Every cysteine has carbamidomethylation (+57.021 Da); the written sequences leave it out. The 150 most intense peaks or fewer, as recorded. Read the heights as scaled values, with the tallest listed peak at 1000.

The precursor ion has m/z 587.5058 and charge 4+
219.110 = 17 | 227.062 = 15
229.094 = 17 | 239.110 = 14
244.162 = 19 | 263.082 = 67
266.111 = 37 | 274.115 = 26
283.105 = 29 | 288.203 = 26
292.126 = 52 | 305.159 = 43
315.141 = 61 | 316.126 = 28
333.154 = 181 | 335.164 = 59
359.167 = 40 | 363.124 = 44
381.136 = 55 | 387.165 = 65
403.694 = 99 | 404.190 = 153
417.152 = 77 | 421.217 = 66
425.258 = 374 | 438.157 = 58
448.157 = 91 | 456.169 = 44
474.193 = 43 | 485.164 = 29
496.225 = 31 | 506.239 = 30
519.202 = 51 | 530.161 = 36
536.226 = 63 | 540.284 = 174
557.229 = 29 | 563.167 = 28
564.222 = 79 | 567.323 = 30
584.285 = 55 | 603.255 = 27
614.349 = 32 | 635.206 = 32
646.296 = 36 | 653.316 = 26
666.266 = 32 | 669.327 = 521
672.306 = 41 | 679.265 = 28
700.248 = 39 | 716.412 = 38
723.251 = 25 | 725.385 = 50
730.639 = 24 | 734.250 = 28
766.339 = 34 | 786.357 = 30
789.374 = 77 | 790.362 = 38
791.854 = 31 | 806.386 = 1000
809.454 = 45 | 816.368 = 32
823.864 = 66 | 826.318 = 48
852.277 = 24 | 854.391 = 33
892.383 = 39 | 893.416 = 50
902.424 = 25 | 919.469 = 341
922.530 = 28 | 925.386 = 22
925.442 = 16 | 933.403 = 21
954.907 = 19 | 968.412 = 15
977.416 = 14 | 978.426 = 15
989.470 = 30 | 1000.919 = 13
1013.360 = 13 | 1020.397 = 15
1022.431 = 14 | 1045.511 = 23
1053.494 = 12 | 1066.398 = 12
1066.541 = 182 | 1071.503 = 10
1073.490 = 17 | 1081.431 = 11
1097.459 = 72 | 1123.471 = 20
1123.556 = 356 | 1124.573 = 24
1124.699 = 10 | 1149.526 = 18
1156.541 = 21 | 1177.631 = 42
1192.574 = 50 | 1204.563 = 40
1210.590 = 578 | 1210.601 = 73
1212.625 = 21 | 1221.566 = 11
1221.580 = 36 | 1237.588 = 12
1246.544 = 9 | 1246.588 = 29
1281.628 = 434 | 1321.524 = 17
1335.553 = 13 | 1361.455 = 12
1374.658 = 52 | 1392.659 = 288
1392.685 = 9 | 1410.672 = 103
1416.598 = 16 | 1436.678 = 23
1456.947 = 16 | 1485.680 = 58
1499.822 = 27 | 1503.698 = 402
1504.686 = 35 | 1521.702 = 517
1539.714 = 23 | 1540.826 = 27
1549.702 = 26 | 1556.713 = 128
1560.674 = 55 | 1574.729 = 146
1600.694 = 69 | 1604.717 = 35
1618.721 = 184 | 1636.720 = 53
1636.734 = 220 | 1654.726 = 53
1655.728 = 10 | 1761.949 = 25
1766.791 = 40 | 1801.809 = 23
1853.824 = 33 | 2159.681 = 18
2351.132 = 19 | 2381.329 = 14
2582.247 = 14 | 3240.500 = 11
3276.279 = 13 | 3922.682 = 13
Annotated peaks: 219.110 [int. AF] | 274.115 [int. SGF-H2O] | 288.203 [y2] | 292.126 [int. SGF] | 305.159 [a3] | 315.141 [b3-H2O] | 316.126 [b3-NH3] | 333.154 [b3] | 335.164 [y5^2+] | 387.165 [b4-NH3] | 403.694 [y6^2+] | 404.190 [b4] | 425.258 [y3] | 536.226 [a5] | 540.284 [y4] | 564.222 [b5] | 669.327 [y5] | 789.374 [y6-NH3] | 806.386 [y6] | 826.318 [b7] | 919.469 [y7] | 1066.398 [b9] | 1066.541 [y8] | 1123.556 [y9] | 1192.574 [y10-H2O] | 1210.601 [y10] | 1281.628 [y11] | 1392.659 [y12-H2O] | 1410.672 [y12] | 1503.698 [y13-H2O] | 1521.702 [y13] | 1618.721 [y14-H2O] | 1636.734 [y14] | 1766.791 [y15-NH3]
Sequence: NAFACFDE(-18.01)EASGFIHEDHLR
Posterior probability: 0.45
Not ruled out: NAFACFDEE(-18.01)ASGFIHEDHLR (prob. 0.20); NAFACFD(-18.01)EEASGFIHEDHLR (prob. 0.20)
Protein's organism: Mus musculus | Measured neutral mass: 2345.994 Da

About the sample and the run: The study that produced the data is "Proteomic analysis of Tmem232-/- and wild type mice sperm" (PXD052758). Organism(s): Mus musculus. Sample details: material: sperm from caudal epididymis; time: 8 weeks old; multiplexed genotypes: Tmem232 knockout and wild type. Enzyme: trypsin. Data were collected on timsTOF Pro. The peak lists were processed by MaxQuant, which moves fragments of known charge to their 1+ m/z.